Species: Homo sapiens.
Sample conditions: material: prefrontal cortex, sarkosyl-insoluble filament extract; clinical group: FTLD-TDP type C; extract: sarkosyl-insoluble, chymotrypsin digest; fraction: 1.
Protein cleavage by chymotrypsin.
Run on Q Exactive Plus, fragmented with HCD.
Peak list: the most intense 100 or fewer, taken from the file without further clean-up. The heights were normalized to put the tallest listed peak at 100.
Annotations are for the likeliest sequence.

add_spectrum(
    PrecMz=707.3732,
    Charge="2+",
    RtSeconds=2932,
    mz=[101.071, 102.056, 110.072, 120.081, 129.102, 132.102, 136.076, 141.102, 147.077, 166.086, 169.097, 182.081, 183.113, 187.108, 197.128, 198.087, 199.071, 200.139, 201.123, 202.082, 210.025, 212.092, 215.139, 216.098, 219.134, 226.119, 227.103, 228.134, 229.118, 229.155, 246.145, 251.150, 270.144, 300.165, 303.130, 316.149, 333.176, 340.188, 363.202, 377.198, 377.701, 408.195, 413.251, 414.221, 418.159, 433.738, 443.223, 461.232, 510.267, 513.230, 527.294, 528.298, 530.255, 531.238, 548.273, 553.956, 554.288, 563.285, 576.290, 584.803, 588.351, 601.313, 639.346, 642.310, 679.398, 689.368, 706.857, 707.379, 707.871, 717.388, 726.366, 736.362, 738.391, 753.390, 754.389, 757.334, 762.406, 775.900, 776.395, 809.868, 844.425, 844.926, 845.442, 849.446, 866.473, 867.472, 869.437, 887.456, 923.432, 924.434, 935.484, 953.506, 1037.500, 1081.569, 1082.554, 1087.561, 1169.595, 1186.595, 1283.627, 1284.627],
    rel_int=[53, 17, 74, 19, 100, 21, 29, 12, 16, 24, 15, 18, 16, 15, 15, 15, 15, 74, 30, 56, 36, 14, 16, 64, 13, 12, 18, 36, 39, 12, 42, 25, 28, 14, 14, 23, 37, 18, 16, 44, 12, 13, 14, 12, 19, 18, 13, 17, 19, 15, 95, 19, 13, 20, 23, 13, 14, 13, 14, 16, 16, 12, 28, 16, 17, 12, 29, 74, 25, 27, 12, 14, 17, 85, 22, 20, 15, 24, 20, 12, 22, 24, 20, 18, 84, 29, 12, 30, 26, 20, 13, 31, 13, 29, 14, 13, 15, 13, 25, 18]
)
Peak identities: 132.102 y1 +L; 246.145 y2 +N; 333.176 y3 +S; 548.273 y5 +TN; 201.123 b2 +VT; 639.346 b6; 753.390 b7 +N; 866.473 b8 +L; 1081.569 b10 +TN; 229.118 y2-NH3; 316.149 y3-NH3; 530.255 y5-H2O; 531.238 y5-NH3; 183.113 b2-H2O; 736.362 b7-NH3; 849.446 b8-NH3; 303.130 int. TNS; 443.223 int. NLTN; 754.389 b7 M+1; 867.472 b8 M+1
Candidate peptides:
1. VTMPPINLTNSNL: 0.99
Modified residues: none | Chemical formula: C61H104N16O20S | Precursor mass error: -1.1 ppm | Intensity explained: 24% | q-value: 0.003 | Taxon: Homo sapiens | Observed mass: 1412.732 Da
Looks chimeric with: NLKGNPELSQSNL, charge 2, m/z 707.37; its peaks: 228.134 b2; 413.251 b4; 461.232 y4; 527.294 b5; 953.506 b9